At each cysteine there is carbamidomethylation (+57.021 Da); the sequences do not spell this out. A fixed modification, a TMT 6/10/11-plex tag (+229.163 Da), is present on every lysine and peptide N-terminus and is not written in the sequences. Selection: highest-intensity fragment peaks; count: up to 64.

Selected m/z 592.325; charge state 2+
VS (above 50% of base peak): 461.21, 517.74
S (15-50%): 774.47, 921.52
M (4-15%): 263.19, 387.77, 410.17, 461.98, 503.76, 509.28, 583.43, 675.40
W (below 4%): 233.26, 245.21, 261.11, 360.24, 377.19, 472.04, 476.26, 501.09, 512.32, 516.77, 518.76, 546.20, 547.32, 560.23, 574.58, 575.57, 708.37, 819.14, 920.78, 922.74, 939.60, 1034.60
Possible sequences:
  FVAQVM(ox)IM (prob. 99%)
Calculated monoisotopic mass: 1182.6344 Da; Explained intensity: 33%; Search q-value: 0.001; Order not shown by the fragments: F1-V2
Fragment annotation:
- b6, 921.52
- b5, 774.47
- y2, 263.19
- precursor-H2O^2+, 583.43
- b4, 675.40
- y3, 410.17
- y4, 509.28
- b2, 476.26
- y6, 708.37
- b3, 547.32
- b7, 1034.60

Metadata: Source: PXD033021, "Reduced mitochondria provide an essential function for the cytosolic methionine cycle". Biological source: Paratrimastix pyriformis. Experimental condition: material: cells; tmt channels: differential centrifugation subcellular fractions (LOPIT). Proteins were digested with trypsin. Instrument: Orbitrap Fusion (fragmentation by CID). Expect fragment mass errors of up to 0.5 m/z.